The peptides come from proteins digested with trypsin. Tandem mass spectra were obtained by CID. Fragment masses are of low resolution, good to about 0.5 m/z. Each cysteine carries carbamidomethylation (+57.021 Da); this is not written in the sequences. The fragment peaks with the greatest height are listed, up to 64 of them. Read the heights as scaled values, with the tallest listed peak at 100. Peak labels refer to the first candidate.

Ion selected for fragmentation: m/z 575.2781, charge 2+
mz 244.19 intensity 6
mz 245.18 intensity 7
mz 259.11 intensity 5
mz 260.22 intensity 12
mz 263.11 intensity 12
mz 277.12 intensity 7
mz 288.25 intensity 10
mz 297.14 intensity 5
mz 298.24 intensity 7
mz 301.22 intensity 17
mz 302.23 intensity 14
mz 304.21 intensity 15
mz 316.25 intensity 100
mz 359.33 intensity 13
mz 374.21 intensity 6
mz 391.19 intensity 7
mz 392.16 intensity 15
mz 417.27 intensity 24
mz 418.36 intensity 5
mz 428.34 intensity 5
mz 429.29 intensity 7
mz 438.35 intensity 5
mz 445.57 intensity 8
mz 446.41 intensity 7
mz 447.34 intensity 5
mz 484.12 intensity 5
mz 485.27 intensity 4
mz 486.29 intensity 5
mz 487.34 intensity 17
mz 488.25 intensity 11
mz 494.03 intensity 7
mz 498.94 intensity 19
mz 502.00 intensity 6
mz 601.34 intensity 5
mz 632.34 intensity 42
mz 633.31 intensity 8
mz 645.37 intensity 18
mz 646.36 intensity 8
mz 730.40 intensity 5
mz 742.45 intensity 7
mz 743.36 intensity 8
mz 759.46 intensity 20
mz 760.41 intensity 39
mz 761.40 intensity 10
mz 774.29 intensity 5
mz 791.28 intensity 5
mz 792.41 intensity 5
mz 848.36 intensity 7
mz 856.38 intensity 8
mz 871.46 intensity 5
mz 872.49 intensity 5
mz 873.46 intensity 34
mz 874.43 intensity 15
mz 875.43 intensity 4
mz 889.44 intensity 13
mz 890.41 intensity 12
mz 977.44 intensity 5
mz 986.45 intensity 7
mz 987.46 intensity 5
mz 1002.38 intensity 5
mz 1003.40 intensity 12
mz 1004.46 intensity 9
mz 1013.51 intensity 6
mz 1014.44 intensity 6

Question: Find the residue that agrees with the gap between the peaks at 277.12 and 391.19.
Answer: Peak-to-peak difference 114.07; matches asparagine (N), residue mass 114.04.

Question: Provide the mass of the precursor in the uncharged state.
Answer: Neutral mass: 1148.542 Da; formula: (m/z − 1.00728) × 2.

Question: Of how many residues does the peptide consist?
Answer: Peptide length = 10 residues.

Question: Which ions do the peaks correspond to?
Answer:
* 259.11 = b2-H2O
* 260.22 = y2
* 277.12 = b2
* 359.33 = y3
* 374.21 = b3-NH3
* 391.19 = b3
* 487.34 = y4
* 645.37 = y6
* 646.36 = y6 13C
* 742.45 = y7-NH3
* 759.46 = y7
* 774.29 = b7-NH3
* 791.28 = b7
* 856.38 = y8-NH3
* 873.46 = y8
* 874.43 = y8 13C
* 890.41 = b8
* 986.45 = b9-NH3
* 987.46 = b9-NH3 13C
* 1003.40 = b9
* 1004.46 = b9 13C

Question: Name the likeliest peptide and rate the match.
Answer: M(+15.99)ENNSAQVIK (90%)

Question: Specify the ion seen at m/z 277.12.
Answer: m/z 277.12 is labelled b2, which refers to the first 2 residues (ME), charge 1+.

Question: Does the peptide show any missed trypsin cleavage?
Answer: No.

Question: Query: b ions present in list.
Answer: b2, b3, b7, b8 and b9.

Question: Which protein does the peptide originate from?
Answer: Ribonuclease P protein component (rnpA, Q6MGL2, Bdellovibrio bacteriovorus), residues 1 to 10.